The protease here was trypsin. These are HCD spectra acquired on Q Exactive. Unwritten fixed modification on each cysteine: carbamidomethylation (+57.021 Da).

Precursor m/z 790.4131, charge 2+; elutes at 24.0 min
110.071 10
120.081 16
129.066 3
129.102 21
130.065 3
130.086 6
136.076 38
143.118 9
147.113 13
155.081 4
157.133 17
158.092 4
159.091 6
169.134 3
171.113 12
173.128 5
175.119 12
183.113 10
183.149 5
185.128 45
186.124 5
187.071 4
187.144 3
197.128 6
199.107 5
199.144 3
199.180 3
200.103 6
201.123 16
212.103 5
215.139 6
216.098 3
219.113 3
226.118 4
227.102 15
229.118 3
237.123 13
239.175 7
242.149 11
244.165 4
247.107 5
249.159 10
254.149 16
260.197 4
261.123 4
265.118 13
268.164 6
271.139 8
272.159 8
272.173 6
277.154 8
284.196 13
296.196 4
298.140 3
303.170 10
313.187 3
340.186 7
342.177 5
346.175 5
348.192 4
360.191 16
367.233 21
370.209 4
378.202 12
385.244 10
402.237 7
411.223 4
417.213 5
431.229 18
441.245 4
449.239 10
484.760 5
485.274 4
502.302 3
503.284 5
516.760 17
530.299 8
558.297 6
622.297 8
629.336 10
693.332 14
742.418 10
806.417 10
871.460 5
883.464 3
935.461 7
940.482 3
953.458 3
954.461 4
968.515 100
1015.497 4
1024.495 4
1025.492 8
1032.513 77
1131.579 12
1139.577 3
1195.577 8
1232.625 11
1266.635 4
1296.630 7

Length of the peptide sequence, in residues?
Residues: 14.

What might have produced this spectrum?
LAVTYPEIAAM(+15.99)QTR
Match probability: 99%
Other possibilities: none

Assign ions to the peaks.
175.12 [y1], 622.30 [y5], 693.33 [y6], 806.42 [y7], 935.46 [y8], 1032.51 [y9], 516.76 [y9(2+)], 1195.58 [y10], 1296.63 [y11], 185.13 [b2], 284.20 [b3], 385.24 [b4], 158.09 [y1-17], 558.30 [y5-64], 629.34 [y6-64], 742.42 [y7-64], 871.46 [y8-64], 968.52 [y9-64], 484.76 [y9-64(2+)], 1131.58 [y10-64], 1232.63 [y11-64], 367.23 [b4-18], 530.30 [b5-18], 157.13 [a2], 254.15 [int. AVT-18], 272.16 [int. AVT], 340.19 [int. PEI], 411.22 [int. PEIA], 136.08 [imm(Y)]

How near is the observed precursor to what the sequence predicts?
The theoretical value, m/z 790.4111, yields a relative error of +2.6 ppm.

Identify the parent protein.
Pyruvate, phosphate dikinase (GKD85_04120, A0A3R6D8P8, Faecalibacterium prausnitzii), residues 681 to 694; number of other genes with the same peptide: 19.

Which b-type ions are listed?
b2, b3 and b4.